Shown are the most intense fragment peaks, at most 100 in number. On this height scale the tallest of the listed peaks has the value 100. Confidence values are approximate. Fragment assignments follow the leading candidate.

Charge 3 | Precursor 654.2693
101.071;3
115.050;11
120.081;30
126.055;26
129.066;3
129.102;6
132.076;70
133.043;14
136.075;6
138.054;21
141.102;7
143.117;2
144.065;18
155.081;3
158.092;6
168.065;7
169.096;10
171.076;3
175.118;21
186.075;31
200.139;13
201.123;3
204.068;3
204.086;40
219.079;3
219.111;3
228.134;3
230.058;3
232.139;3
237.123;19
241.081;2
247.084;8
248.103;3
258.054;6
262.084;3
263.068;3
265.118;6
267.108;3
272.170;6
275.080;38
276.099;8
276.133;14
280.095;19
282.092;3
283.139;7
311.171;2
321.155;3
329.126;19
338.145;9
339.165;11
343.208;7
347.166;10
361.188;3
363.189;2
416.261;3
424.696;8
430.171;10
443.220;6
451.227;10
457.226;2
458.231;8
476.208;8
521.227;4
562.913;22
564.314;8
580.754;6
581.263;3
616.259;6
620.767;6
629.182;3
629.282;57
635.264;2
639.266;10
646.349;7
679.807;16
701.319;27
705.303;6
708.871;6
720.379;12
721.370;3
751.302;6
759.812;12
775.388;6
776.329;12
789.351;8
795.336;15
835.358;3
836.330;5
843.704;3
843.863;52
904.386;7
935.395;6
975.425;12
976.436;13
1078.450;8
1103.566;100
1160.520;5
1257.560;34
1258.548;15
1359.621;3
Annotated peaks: 101.071 [immonium Q], 133.043 [immonium C(cam)], 136.075 [immonium Y], 158.092 [y1-NH3], 175.118 [y1], 247.084 [a2], 258.054 [b2-NH3], 275.080 [b2], 283.139 [int(PGQ)], 329.126 [int(C[Carbamidomethyl]PA)], 347.166 [y3], 430.171 [int(HYE)], 476.208 [y4], 562.913 [y15+++], 580.754 [y10++], 616.259 [y16+++], 620.767 [y11-NH3++], 629.282 [y11++], 639.266 [y5], 679.807 [y12++], 751.302 [y13-NH3++], 759.812 [y13++], 776.329 [y6], 795.336 [y14++], 835.358 [y15-NH3++], 836.330 [b15++], 843.863 [y15++], 904.386 [y7], 975.425 [y8], 976.436 [y8 isotope], 1257.560 [y11]
Interpretation: NC[Carbamidomethyl]PAC[Carbamidomethyl]TPGQAQHYEGDR [0.99]
Modified residues: carbamidomethylation on C2 and carbamidomethylation on C5
Chemical formula: C78H117N27O29S2
Share of listed intensity explained: 38%
Protein match: IgGFc-binding protein (FCGBP, Q9Y6R7)
Taxon: Homo sapiens
Measured neutral mass: 1959.786 Da

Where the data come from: Sample from Homo sapiens. How were the ions fragmented? By HCD.